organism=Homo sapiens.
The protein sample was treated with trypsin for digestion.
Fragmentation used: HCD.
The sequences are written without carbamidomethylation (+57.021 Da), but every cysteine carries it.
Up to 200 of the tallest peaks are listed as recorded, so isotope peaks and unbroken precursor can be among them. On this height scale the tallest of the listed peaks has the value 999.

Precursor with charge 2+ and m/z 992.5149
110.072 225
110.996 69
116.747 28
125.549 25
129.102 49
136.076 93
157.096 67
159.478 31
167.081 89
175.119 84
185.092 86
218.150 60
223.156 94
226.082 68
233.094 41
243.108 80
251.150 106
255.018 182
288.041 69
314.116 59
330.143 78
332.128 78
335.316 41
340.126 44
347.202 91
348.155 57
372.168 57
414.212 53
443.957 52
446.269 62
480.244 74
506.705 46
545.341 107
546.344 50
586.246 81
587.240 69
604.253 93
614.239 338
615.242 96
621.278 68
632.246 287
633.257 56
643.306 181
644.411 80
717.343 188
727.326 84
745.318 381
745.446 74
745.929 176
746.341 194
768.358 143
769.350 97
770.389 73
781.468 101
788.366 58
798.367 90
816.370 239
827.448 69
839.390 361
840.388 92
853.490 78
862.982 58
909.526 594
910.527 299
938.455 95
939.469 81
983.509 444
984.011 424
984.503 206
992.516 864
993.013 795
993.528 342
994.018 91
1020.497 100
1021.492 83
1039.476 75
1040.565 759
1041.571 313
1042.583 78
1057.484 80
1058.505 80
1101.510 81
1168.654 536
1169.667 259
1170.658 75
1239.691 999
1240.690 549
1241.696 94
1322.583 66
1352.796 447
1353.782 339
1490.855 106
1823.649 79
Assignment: EMAYHLAKMGAHVVVTAR (confident)
Chemical formula: C87H142N26O23S2
Theoretical neutral mass: 1983.0183 Da
Mass error: -1.5 ppm
Intensity explained: 64%
Neutral mass: 1983.015 Da
Residues whose order the peaks leave open: E1-A3, Y4-H5, G10-A11, T16-A17
Annotated peaks: 110.072 immonium H, 136.076 immonium Y, 175.119 y(1), 223.156 internal HL-CO, 233.094 a(2), 251.150 internal HL, 314.116 b(3)-H2O, 332.128 b(3), 347.202 y(3), 372.168 internal AYH, 414.212 internal YHL, 446.269 y(4), 545.341 y(5), 546.344 y(5) 13C, 604.253 a(5), 614.239 b(5)-H2O, 615.242 b(5)-H2O 13C, 632.246 b(5), 644.411 y(6), 727.326 b(6)-H2O, 781.468 y(7), 798.367 b(7)-H2O, 816.370 b(7), 909.526 y(9), 910.527 y(9) 13C, 983.509 precursor-H2O++, 984.011 precursor-H2O++ 13C, 992.516 precursor++, 993.013 precursor++ 13C, 1040.565 y(10), 1041.571 y(10) 13C, 1042.583 y(10) 13C2, 1057.484 b(9)-H2O, 1168.654 y(11), 1169.667 y(11) 13C, 1239.691 y(12), 1240.690 y(12) 13C, 1241.696 y(12) 13C2, 1352.796 y(13)